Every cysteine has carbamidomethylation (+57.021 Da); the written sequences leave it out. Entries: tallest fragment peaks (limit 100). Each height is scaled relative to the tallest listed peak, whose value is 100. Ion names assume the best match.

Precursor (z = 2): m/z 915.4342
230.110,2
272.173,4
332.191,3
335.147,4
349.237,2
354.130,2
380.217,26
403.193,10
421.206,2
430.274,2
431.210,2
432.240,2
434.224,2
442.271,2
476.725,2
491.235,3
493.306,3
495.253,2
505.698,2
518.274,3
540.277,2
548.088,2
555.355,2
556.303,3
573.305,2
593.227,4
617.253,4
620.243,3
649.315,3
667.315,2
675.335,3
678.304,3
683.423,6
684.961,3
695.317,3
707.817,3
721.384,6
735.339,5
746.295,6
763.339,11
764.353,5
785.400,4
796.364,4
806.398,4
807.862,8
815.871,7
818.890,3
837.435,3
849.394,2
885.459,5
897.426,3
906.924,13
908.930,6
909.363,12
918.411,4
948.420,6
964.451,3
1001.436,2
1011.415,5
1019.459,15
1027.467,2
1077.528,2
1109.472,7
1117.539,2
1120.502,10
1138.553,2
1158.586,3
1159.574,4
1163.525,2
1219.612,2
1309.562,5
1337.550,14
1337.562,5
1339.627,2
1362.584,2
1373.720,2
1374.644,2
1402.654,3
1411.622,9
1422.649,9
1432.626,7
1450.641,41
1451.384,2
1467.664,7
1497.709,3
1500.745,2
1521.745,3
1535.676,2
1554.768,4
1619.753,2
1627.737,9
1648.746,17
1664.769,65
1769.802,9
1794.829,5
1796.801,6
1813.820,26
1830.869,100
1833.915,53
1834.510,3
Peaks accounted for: 380.217 y2; 493.306 y3; 505.698 b8++; 617.253 b5; 667.315 y10-NH3++; 721.384 y5; 746.295 b6; 906.924 parent-NH3++; 909.363 b7; 1109.472 b9; 1309.562 a11; 1337.562 b11; 1422.649 a12; 1432.626 b12-H2O; 1450.641 b12; 1664.769 b13
Likeliest peptide: VYCGHEYTVNNLK(hib)F 0.90
Mods: hydroxyisobutyrylation on K13
Formula: C83H120N20O25S
Calculated monoisotopic mass: 1828.8454 Da
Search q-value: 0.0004
Protein: Hydroxyacylglutathione hydrolase, mitochondrial (Hagh, Q99KB8)
Protein positions: 218-231
Protein's organism: Mus musculus

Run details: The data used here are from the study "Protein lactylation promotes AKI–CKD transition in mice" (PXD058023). Material from Mus musculus was analysed. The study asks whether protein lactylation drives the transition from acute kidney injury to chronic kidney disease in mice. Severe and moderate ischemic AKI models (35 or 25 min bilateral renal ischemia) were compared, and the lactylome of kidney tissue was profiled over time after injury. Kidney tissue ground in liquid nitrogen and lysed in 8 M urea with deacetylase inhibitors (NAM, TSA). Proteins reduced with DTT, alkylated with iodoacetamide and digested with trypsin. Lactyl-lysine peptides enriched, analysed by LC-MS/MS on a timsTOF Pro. Experimental condition: material: kidney. The proteins underwent trypsin digestion. Acquisition instrument: timsTOF Pro. Processing: isotope clusters collapsed and converted to charge 1; other peaks left as measured.